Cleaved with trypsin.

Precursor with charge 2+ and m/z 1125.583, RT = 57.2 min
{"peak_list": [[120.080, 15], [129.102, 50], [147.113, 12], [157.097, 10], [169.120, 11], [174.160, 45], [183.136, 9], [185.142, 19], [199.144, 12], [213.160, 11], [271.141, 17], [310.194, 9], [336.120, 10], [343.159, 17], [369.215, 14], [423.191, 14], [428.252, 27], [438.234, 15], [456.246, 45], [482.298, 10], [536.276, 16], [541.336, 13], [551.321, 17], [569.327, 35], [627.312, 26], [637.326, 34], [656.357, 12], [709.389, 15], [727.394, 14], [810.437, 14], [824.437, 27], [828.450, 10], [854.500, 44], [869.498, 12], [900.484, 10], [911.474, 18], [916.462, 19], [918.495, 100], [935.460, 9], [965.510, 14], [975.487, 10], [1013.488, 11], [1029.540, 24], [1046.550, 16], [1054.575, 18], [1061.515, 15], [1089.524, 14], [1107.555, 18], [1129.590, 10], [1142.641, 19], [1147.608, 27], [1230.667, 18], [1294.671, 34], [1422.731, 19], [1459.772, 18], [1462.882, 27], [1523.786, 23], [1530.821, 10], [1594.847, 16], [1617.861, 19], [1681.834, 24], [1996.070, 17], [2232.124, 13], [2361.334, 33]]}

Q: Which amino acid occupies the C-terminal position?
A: The residue is lysine (K).

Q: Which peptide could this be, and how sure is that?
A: SPTGLLSATQFTQPALTLM(ox)EK
Estimated probability: 99%

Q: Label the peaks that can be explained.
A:
y(1) 147.113
y(3) 423.191
y(4) 536.276
y(5) 637.326
y(8) 918.495
y(9) 1046.550
y(10) 1147.608
y(11) 1294.671
y(12) 1422.731
y(13) 1523.786
y(15) 1681.834
b(4) 343.159
b(5) 456.246
b(6) 569.327
b(7) 656.357
b(8) 727.394
b(9) 828.450
y(1)-18 129.102
y(8)-64 854.500
y(8)-18 900.484
y(9)-17 1029.540
y(10)-18 1129.590
y(11)-64 1230.667
y(13)-64 1459.772
y(14)-64 1530.821
b(5)-18 438.234
b(6)-18 551.321
b(8)-18 709.389
b(9)-18 810.437
a(2) 157.097
a(5) 428.252
a(6) 541.336
int PTGL 369.215
int PTGLL 482.298
immonium F 120.080

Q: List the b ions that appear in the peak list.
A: b4, b5, b6, b7, b8 and b9.

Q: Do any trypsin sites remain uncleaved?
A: Count: 0.